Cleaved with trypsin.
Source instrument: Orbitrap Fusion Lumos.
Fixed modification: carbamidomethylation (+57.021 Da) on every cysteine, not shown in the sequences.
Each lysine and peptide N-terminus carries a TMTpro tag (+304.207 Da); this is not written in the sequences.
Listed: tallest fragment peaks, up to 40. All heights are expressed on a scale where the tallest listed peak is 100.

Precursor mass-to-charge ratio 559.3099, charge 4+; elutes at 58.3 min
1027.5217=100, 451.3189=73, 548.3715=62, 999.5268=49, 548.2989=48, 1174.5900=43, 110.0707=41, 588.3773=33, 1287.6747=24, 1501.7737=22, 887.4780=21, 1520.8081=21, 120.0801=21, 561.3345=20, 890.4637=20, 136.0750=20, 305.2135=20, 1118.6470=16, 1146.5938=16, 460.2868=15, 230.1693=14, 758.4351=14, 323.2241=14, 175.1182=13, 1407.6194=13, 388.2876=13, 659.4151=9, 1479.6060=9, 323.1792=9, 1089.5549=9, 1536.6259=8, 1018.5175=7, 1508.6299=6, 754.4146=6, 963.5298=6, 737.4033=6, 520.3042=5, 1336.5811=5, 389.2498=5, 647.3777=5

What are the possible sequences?
  RADENHFLVDNAPK	99%

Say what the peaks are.
451.32 [y_1], 548.37 [y_2], 647.38 [b_3], 890.46 [b_5], 1027.52 [b_6], 1174.59 [b_7], 1287.67 [b_8], 1501.77 [b_10], 999.53 [a_6], 1146.59 [a_7], 110.07 [immonium H], 120.08 [immonium F], 305.21 [whole tag]
Looks chimeric with: GGEPLEMAHK/3 at m/z 559.65, with 548.30 [b_3], 588.38 [y_2], 659.42 [y_3], 758.44 [b_5], 887.48 [b_6], 1018.52 [b_7], 1089.55 [b_8]